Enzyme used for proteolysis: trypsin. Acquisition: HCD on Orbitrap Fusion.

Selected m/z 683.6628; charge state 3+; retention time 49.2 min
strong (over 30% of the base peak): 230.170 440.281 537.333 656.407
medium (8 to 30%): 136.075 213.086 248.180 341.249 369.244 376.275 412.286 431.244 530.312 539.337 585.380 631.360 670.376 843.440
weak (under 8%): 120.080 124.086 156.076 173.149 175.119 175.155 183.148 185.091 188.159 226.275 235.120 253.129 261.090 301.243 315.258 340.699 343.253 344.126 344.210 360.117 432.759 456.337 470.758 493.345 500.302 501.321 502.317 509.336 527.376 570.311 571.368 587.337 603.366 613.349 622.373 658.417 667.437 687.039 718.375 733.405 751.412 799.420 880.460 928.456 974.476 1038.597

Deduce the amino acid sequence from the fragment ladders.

Converting the precursor at m/z 683.6628 (3+) to neutral mass gives 2047.967 Da.

y ions read from the C-terminal end; the starting point is water plus a proton (19.018):
y1 376.275: +357.257 = K(+229.16)
y2 539.337: +163.062 = Y
y3 670.376: +131.039 = M
y4 799.420: +129.044 = E
y5 928.456: +129.036 = E
Last y ion to whole peptide (MH+): 1120.52 = unidentified residues

Take a proton (1.007) as the start and read the b series from the N-terminus:
b1 344.210: +343.203 = N with the terminal +229.16
b2 431.244: +87.034 = S
b3 530.312: +99.068 = V
b4 631.360: +101.048 = T
b6 843.440: +212.080 = maybe D + P; order not shown
b7 974.476: +131.036 = M

Across the two ladders, b 974.476 to the complement of y 928.456: 147.05 = M(+15.99)

From these steps alone: [TMT6plex]-NSVT(212.080 Da)MM[Oxidation]EEMYK[TMT6plex].

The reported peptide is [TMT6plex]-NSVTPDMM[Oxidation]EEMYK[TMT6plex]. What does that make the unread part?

The gap of 212.080 is PD, calculated 212.080.
The whole peptide comes to 2047.967 Da, against 2047.967 measured.

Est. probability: 95%
Annotated peaks:
mz,ion
136.08,immonium Y
230.17,whole tag
344.13,int(PDM)
344.21,b1
376.28,y1
431.24,b2
502.32,a3
530.31,b3
539.34,y2
603.37,a4
613.35,b4-H2O
631.36,b4
670.38,y3
799.42,y4
843.44,b6
928.46,y5
974.48,b7